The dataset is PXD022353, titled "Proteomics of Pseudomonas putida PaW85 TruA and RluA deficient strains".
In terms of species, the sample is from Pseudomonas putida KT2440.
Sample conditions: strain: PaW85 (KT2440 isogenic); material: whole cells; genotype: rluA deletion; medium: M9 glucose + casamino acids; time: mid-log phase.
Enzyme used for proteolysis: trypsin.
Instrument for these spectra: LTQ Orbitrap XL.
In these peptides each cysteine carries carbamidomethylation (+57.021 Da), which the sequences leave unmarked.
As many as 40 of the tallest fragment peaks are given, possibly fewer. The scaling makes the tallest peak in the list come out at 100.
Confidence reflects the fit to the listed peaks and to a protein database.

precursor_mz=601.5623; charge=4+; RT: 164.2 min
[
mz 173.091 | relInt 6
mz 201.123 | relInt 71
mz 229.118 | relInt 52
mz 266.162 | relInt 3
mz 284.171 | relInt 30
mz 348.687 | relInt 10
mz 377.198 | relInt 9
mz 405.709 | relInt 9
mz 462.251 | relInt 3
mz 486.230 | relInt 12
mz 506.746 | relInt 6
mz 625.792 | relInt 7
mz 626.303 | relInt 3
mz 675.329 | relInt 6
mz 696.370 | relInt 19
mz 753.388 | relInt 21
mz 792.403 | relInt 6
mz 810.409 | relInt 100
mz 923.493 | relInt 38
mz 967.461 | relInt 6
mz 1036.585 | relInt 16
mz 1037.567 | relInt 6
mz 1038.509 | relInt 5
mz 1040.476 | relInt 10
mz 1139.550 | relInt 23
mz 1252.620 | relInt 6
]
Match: VETATADALHCVVIIGGPLSDHK
Reliability: 0.90
Modified residues: only the fixed ones; Calculated monoisotopic mass: 2402.2264 Da; Error: -2.6 ppm; Explained intensity: 86%; Bond coverage: 8 of 22; From protein: Pyruvate kinase (pykA, Q88N54); Position in protein: 136-158; Protein's organism: Pseudomonas putida; Stretches of unproven order: V1-E2, T3-V13, P18-L19, S20-D21, H22-K23
Fragment assignments: 284.171 y2, 486.230 y4, 696.370 y6, 348.687 y6 2+, 753.388 y7, 377.198 y7 2+, 810.409 y8, 405.709 y8 2+, 923.493 y9, 462.251 y9 2+, 1036.585 y10, 229.118 b2, 266.162 y2-H2O, 792.403 y8-H2O, 625.792 b12-H2O 2+, 675.329 b13-H2O 2+, 201.123 a2, 173.091 int. TA